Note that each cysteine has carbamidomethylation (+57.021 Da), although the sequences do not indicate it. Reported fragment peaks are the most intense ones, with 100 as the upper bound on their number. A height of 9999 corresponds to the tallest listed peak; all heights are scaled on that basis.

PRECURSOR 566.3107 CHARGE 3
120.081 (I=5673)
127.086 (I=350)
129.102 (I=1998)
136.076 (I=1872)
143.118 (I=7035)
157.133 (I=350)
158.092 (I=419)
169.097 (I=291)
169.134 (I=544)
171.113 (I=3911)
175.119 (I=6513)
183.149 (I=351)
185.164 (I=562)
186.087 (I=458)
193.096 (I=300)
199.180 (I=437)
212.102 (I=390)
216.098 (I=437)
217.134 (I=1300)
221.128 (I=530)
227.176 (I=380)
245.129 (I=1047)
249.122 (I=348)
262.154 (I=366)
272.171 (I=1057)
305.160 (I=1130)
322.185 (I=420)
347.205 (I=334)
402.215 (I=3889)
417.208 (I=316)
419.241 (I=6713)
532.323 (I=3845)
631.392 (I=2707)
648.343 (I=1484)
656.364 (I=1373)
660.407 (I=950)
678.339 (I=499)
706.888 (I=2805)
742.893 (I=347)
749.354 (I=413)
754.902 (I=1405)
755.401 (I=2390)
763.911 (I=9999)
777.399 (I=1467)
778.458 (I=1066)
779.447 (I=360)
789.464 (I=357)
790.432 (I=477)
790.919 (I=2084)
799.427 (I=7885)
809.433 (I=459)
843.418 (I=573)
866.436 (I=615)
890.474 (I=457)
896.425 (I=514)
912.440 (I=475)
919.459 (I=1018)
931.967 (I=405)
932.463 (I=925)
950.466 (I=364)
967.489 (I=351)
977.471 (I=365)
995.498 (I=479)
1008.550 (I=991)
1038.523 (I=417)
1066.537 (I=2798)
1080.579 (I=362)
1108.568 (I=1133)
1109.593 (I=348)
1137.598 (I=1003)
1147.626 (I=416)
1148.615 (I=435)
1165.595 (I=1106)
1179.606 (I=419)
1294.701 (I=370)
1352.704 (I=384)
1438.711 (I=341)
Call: VANTFRETFVLPFR [99%]
PTMs: none; Matched intensity: 76%; Bond coverage: 11 of 13; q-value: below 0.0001; Protein match: NADH dehydrogenase [ubiquinone] 1 beta subcomplex subunit 10 (DPMN_024035, A0A9D4RBX6); Order not fixed by the main ion series: F5-R6, E7-T8
Fragment assignments: [(175.12, "y1"), (322.19, "y2"), (419.24, "y3"), (532.32, "y4"), (631.39, "y5"), (778.46, "y6"), (1008.55, "y8"), (656.36, "y10++"), (706.89, "y11++"), (763.91, "y12++"), (799.43, "y13++"), (171.11, "b2"), (919.46, "b8"), (1066.54, "b9"), (1165.60, "b10"), (158.09, "y1-NH3"), (305.16, "y2-NH3"), (402.22, "y3-NH3"), (1147.63, "y9-NH3"), (1294.70, "y10-NH3"), (754.90, "y12-H2O++"), (755.40, "y12-NH3++"), (790.92, "y13-NH3++"), (143.12, "a2"), (1137.60, "a10"), (186.09, "internal-AN"), (216.10, "internal-NT"), (217.13, "internal-PF-CO"), (221.13, "internal-TF-CO"), (245.13, "internal-PF"), (249.12, "internal-TF"), (120.08, "imm. F")]

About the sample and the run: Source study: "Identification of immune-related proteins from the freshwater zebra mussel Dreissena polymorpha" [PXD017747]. The sample comes from Dreissena polymorpha. Proteolytic enzyme: trypsin. Data were collected on Q Exactive HF.